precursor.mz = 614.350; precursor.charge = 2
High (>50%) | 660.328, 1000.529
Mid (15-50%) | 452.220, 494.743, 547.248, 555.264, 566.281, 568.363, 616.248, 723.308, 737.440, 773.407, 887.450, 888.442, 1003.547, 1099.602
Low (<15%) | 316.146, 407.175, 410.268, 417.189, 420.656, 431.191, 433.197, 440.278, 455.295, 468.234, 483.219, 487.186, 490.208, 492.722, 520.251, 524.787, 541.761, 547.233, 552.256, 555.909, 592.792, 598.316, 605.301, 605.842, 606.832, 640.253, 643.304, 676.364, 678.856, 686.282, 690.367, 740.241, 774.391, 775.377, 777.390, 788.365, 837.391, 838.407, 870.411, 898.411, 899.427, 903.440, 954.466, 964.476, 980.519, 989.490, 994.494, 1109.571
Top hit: KVINLINEER - high
Elemental formula: C53H94N16O17 | Bond coverage: 7 of 9 | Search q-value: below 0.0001 | Precursor neutral mass: 1226.685 Da
Identified fragments:
* 433.197 = y3+
* 547.248 = y4+
* 660.328 = y5+
* 773.407 = y6+
* 887.450 = y7+
* 1000.529 = y8+
* 1099.602 = y9+
* 455.295 = b4+
* 643.304 = y5-NH3+
* 870.411 = y7-NH3+
* 605.842 = precursor-NH3++

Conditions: Experimental condition: organism: Macaca fascicularis; material: sperm. The sample was digested using trypsin. Instrument used: timsTOF Pro.